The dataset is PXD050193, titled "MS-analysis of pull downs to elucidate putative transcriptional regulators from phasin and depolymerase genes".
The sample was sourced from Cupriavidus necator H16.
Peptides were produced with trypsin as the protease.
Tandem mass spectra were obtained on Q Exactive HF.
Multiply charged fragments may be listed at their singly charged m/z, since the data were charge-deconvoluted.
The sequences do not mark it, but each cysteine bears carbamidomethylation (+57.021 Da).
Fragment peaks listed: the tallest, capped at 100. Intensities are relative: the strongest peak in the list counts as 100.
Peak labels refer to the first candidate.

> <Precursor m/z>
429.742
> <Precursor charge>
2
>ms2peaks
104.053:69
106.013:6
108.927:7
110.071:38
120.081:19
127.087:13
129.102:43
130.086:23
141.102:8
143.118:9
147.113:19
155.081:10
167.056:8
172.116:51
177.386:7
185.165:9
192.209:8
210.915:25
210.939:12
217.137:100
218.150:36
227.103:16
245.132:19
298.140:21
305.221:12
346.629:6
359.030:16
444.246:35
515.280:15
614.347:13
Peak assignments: 147.113 y1+, 218.150 y2+, 444.246 y4+, 515.280 y5+, 614.347 y6+, 245.132 b2+, 129.102 y1-H2O+, 130.086 y1-NH3+, 217.137 a2+, 227.103 internal PE, 298.140 internal APE, 104.053 imm. M
Plausible peptides:
1) MLVAPEAK (secure, 99%)
Modified residues: none
Molecular formula: C38H67N9O11S
Intensity explained: 61%
Backbone bonds with an ion: 5 of 7
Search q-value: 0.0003
Source protein: Enoyl-CoA hydratase (H16_A0464, Q0KEF7)
Organism: Cupriavidus necator
Precursor neutral mass: 857.469 Da
Stretches of unproven order: M1-L2, P5-E6